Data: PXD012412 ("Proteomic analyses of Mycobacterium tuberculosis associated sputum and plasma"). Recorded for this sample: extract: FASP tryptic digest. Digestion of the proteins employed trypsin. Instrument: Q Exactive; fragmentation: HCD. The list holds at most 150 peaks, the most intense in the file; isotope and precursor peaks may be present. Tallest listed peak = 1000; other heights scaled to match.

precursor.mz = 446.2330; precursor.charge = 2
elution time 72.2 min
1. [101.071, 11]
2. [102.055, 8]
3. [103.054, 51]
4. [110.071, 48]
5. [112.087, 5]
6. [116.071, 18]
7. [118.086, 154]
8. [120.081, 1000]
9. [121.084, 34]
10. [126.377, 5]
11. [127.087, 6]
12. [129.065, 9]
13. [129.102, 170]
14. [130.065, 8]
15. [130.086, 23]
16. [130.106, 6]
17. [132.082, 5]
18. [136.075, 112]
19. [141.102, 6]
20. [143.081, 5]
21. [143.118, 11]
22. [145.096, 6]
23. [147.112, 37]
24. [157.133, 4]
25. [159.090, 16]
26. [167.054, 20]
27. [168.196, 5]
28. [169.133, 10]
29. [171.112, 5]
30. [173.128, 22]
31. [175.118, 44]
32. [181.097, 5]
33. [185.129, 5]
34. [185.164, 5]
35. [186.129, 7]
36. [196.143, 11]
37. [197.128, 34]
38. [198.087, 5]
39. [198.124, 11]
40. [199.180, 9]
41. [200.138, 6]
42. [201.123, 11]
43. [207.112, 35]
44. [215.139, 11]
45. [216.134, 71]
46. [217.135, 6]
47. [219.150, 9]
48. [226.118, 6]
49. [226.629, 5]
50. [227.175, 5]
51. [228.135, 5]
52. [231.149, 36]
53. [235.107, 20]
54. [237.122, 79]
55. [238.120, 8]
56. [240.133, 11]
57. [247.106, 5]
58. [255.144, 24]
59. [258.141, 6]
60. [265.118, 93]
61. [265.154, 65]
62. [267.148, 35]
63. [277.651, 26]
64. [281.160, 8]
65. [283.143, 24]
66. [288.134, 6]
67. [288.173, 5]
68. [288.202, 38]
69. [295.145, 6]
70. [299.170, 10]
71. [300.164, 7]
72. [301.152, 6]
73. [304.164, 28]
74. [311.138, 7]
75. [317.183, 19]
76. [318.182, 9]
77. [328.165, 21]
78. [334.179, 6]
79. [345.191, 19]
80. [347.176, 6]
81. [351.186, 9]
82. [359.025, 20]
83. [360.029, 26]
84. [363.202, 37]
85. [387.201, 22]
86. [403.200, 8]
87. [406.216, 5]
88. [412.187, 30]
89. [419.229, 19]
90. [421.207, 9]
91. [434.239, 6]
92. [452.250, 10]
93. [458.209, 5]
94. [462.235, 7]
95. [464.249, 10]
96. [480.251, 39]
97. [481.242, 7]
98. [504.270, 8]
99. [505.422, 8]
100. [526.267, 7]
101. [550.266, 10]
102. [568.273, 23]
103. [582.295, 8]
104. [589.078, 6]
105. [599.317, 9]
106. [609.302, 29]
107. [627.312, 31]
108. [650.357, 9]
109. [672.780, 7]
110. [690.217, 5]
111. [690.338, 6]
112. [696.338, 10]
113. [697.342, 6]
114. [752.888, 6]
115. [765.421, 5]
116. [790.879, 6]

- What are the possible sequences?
    SKTYFFV	fairly high

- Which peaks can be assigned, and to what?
  118.086 y1
120.081 immonium F
121.084 immonium F isotope
136.075 immonium Y
198.124 b2-H2O
216.134 b2
217.135 b2 isotope
237.122 int(TY-CO)
247.106 int(TY-H2O)
265.118 int(TY)
265.154 y2
267.148 int(FF-CO)
283.143 int(YF-CO)
295.145 int(FF)
299.170 b3-H2O
311.138 int(YF)
317.183 b3
412.187 int(TYF)
458.209 int(YFF)
462.235 b4-H2O
599.317 a5
609.302 b5-H2O
627.312 b5

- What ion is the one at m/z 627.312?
  m/z 627.312: b5, the first 5 residues (SKTYF), charge 1+.

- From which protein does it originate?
  Neutrophil collagenase (MMP8, P22894, Homo sapiens), residues 385 to 391.

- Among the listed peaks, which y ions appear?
  y1 and y2.